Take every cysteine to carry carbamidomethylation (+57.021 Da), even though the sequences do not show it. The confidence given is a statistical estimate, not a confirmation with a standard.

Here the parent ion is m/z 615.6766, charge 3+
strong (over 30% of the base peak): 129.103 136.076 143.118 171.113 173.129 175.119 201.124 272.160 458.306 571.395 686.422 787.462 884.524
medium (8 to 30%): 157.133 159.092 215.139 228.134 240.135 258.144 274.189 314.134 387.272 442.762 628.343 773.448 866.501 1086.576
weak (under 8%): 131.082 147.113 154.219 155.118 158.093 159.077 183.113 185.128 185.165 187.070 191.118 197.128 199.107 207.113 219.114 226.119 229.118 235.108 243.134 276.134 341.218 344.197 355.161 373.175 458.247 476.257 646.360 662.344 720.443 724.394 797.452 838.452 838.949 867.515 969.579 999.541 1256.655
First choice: SLAFGLGLSDPTDLAIVR
Conf.: 99%
PTMs: none
Calculated mass: 1844.0044 Da
Precursor mass error: +2.0 ppm
Explained intensity: 76%
Protein's organism: Myxococcus xanthus
Order not fixed by the main ion series: S1-L2, F4-G5, L6-G7
Fragment assignments:
y1: 175.119
y2: 274.189
y3: 387.272
y4: 458.306
y5: 571.395
y6: 686.422
y7: 787.462
y8: 884.524
y8++: 442.762
y9: 999.541
y10: 1086.576
b2: 201.124
b3: 272.160
b5: 476.257
b7: 646.360
y1-NH3: 158.093
y8-H2O: 866.501
b2-H2O: 183.113
b5-H2O: 458.247
b7-H2O: 628.343
a2: 173.129
GL-CO internal: 143.118
LA-CO internal: 157.133
GL internal: 171.113
LA internal: 185.128
AF-CO internal: 191.118
PT internal: 199.107
AF internal: 219.114
GLG internal: 228.134
DL internal: 229.118
GLS-H2O internal: 240.135
GLS internal: 258.144
AFG internal: 276.134
DPT internal: 314.134
GLGL internal: 341.218
GLSD internal: 373.175

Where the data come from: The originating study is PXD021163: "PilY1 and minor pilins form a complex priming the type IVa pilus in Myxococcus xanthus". Species sampled: Myxococcus xanthus DK 1622. Conditions of this sample: strain: DK1622 derivative. Proteins were cut into peptides with trypsin. The experiment used Q Exactive as its mass spectrometer.